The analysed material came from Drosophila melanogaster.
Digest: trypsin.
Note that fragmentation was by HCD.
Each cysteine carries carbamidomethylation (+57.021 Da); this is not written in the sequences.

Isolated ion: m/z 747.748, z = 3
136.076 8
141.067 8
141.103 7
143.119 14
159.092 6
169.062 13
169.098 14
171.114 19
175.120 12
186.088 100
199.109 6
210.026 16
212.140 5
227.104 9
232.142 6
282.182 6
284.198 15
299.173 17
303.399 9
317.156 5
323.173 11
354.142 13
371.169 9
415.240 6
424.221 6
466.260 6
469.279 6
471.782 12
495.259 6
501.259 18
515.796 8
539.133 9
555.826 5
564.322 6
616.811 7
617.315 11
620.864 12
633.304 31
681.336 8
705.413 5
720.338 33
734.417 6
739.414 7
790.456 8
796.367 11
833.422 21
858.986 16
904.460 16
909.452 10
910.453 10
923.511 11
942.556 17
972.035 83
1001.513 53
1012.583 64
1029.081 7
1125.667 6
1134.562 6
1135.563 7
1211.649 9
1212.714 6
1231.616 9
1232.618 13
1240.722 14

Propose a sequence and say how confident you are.
ANLPEHIRVPLPALSPTMER (confidence 99%)

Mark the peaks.
175.12: y1
633.30: y5
317.16: y5^2
720.34: y6
833.42: y7
904.46: y8
1001.51: y9
501.26: y9^2
1211.65: y11
790.46: y14^2
858.99: y15^2
923.51: y16^2
972.04: y17^2
186.09: b2
299.17: b3
466.26: b8^2
515.80: b9^2
564.32: b10^2
1240.72: b11
620.86: b11^2
169.06: b2-17
141.10: internal PA-28
169.10: internal PA
171.11: internal PT-28
199.11: internal PT
227.10: internal PE
282.18: internal LPA